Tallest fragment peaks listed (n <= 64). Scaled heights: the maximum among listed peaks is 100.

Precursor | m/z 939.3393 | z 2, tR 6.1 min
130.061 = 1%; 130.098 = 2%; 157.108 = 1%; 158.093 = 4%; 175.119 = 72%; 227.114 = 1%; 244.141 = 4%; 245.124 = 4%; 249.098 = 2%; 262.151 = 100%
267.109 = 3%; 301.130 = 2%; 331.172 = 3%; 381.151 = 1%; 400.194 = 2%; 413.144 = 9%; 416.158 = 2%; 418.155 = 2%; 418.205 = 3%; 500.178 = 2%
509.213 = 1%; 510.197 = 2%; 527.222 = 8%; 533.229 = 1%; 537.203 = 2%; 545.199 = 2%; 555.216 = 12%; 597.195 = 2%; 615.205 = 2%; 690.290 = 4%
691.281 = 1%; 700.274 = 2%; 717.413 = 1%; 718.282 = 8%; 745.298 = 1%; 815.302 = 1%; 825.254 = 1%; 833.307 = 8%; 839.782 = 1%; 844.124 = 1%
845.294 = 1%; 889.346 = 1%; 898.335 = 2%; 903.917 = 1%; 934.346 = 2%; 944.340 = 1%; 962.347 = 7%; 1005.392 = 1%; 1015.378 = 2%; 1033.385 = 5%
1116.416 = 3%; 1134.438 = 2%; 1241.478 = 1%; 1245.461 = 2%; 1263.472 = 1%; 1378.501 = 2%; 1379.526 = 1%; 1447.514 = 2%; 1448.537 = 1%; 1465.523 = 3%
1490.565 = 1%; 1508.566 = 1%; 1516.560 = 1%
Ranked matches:
1. SSNEHYDEATEDSC[Trioxidation]SR, probability 0.90
Mods: trioxidation on C14
Molecular formula: C70H104N22O37S
Error: -0.7 ppm
Matched intensity: 88%
Neutral mass: 1876.664 Da
Order not fixed by the main ion series: S1-E4
Explained peaks: 262.151 = y2 | 175.119 = y1 | 555.216 = b5 | 413.144 = y3 | 527.222 = a5 | 833.307 = b7 | 718.282 = b6 | 962.347 = b8 | 1033.385 = b9 | 158.093 = y1-NH3 | 244.141 = y2-H2O | 245.124 = y2-NH3 | 1116.416 = b10-H2O | 267.109 = int EH | 1465.523 = b13 | 1447.514 = b13-H2O | 1378.501 = b12 | 1134.438 = b10 | 416.158 = int HYD | 537.203 = b5-H2O | 500.178 = y4 | 545.199 = int EHYD | 615.205 = y5 | 597.195 = y5-H2O | 301.130 = int HY | 1015.378 = b9-H2O | 249.098 = int EH-H2O | 418.155 = b4 | 700.274 = b6-H2O | 1245.461 = b11-H2O | 1263.472 = b11 | 815.302 = b7-H2O | 845.294 = y7 | 944.340 = b8-H2O | 381.151 = int NEH | 157.108 = y1-H2O | 1005.392 = a9

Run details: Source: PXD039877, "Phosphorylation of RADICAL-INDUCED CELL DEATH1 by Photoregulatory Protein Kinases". This one is from Arabidopsis thaliana. The sample was digested using trypsin. MS2 spectra: HCD, acquired on Q Exactive HF.